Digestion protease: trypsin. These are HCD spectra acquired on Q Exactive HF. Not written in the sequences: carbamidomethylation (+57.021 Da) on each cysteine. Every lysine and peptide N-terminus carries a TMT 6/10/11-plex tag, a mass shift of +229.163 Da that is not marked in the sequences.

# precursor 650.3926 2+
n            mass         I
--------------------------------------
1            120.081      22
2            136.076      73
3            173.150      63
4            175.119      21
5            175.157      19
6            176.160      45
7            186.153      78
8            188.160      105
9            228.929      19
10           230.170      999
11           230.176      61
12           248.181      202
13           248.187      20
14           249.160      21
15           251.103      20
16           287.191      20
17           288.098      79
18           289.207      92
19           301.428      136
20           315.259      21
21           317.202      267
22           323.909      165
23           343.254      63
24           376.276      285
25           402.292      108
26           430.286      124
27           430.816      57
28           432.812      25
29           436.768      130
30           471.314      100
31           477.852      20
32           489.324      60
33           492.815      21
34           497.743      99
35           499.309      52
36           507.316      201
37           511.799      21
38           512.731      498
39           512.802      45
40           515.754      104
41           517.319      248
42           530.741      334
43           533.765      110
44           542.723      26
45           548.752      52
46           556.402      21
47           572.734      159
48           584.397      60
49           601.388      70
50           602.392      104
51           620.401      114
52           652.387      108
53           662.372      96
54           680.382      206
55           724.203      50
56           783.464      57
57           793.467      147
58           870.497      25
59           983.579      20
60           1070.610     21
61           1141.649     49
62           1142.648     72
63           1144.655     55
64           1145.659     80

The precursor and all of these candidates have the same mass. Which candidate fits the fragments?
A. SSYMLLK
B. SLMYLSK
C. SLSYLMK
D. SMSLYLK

Answer: C
Tally of matched b and y ions: 3 for A, 5 for B, 11 for C and 3 for D.

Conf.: confident, 99%
Fragment matches:
136.076 → immonium Y
230.170 → whole tag
289.207 → a1
317.202 → b1
376.276 → y1
402.292 → a2
430.286 → b2
489.324 → a3
499.309 → b3-H2O
507.316 → y2
517.319 → b3
602.392 → y3-H2O
620.401 → y3
652.387 → a4
662.372 → b4-H2O
680.382 → b4
783.464 → y4
793.467 → b5
870.497 → y5
983.579 → y6